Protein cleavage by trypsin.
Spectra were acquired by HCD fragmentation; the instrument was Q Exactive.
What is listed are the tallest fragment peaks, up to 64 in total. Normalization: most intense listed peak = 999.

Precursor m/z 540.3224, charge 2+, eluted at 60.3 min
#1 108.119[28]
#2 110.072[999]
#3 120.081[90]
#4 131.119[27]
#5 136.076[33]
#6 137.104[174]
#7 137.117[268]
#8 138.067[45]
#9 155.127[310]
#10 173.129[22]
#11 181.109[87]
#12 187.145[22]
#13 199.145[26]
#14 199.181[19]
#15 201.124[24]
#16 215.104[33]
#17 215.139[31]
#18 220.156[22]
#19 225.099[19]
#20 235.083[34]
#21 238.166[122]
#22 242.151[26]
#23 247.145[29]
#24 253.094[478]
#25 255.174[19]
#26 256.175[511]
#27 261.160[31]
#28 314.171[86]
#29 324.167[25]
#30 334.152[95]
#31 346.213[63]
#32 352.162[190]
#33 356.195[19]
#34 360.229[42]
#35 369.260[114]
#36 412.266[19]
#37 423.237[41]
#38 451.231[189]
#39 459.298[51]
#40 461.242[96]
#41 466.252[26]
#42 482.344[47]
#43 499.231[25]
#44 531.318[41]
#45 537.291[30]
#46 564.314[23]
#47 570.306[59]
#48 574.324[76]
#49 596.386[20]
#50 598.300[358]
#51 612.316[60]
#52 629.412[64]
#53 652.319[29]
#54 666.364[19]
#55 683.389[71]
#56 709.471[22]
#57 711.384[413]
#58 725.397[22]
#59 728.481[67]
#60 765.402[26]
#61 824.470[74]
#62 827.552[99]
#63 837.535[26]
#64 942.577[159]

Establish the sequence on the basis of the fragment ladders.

Precursor m/z 540.3224 at 2+ works out to 1078.630 Da neutral mass.

y ladder, starting at 19.018 for water plus a proton, read from the C-terminus:
y1 155.127: +136.109 = K(+8.01)
y2 256.175: +101.048 = T
y3 369.260: +113.085 = L/I
y4 482.344: +113.084 = L/I
y5 629.412: +147.068 = F
y6 728.481: +99.069 = V
y7 827.552: +99.071 = V
y8 942.577: +115.025 = D
What is left from the last y ion to MH+: 137.06 = H

b ladder (N-terminus first), start = proton (1.007):
b2 253.094: +252.087 = a gap that fits D + H (order open)
b3 352.162: +99.068 = V
b4 451.231: +99.069 = V
b5 598.300: +147.069 = F
b6 711.384: +113.084 = L/I
b7 824.470: +113.086 = L/I
From the final b ion to the whole peptide (MH+ minus water): 237.16 = a gap that this step does not resolve

With a calculated mass of 1078.627 Da, HDVVFLITK[Label:13C(6)15N(2)] is the matched peptide. These steps cannot tell L from I.

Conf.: very high
Marked peaks:
mz,ion
110.07,immonium H
256.18,y2
253.09,b2
711.38,b6
598.30,b5
155.13,y1
137.12,y1-H2O
352.16,b3
451.23,b4
942.58,y8
238.17,y2-H2O
369.26,y3
827.55,y7
461.24,internal DVVF
334.15,b3-H2O
120.08,immonium F
314.17,internal DVV
824.47,b7
683.39,a6
728.48,y6
629.41,y5
346.21,internal VVF
570.31,a5
459.30,internal VVFL
482.34,y4
360.23,internal VFL
423.24,a4
531.32,precursor-H2O²⁺
235.08,b2-H2O
215.10,internal DV
215.14,internal IT
261.16,internal FL
247.15,internal VF
199.15,internal VV
324.17,a3
187.15,internal IT-CO
356.20,b6²⁺
225.10,a2